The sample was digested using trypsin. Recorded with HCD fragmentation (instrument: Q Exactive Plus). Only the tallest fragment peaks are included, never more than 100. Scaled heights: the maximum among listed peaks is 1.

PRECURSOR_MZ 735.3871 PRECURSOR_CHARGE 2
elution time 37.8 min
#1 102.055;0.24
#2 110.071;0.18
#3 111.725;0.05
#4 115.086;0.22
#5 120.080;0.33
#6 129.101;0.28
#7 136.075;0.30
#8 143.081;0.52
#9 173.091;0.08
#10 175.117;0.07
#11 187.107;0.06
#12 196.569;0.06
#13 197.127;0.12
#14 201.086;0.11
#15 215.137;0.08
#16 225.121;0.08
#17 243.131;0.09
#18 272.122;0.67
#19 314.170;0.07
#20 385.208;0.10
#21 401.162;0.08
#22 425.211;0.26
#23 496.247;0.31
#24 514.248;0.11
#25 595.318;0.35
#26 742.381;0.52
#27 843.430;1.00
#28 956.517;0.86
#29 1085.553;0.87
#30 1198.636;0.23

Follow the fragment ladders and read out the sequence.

Precursor m/z 735.3871, charge 2+, neutral mass 1468.760 Da.

The y-ion series, read from the C-terminus, with a start of 19.018 (water plus a proton):
y1 175.117: +156.099 = R
y3 425.211: +250.094 = a gap consistent with S + Y
y4 496.247: +71.036 = A
y5 595.318: +99.071 = V
y6 742.381: +147.063 = F
y7 843.430: +101.049 = T
y8 956.517: +113.087 = L/I
y9 1085.553: +129.036 = E
y10 1198.636: +113.083 = L/I
Gap from the last y ion to MH+: 271.13 = a gap consistent with D + R

From a start of one proton (1.007), the b ions read from the N-terminal end:
b2 143.081: +142.074 = maybe A + A
b3 272.122: +129.041 = E
b4 385.208: +113.086 = L/I
b5 514.248: +129.040 = E

Result: [gap 142.074]ELELTFVA[gap 250.094]R, incomplete where a mass is shown. Mass does not tell L from I, so L stands for either.

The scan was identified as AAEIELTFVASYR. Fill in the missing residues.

142.074 Da is AA, whose residues add up to 142.074.
250.094 Da is SY, whose residues add up to 250.095.
Calculated mass 1468.756 Da; observed 1468.760 Da.

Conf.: 0.99
Fragment matches: 175.117 is y1 | 425.211 is y3 | 496.247 is y4 | 595.318 is y5 | 742.381 is y6 | 843.430 is y7 | 956.517 is y8 | 1085.553 is y9 | 1198.636 is y10 | 143.081 is b2 | 272.122 is b3 | 385.208 is b4 | 514.248 is b5 | 115.086 is a2 | 173.091 is internal-AE-CO | 197.127 is internal-LT-H2O | 201.086 is internal-AE | 215.137 is internal-LT | 225.121 is internal-EI-H2O | 243.131 is internal-EI | 314.170 is internal-AEI | 102.055 is imm. E | 120.080 is imm. F | 136.075 is imm. Y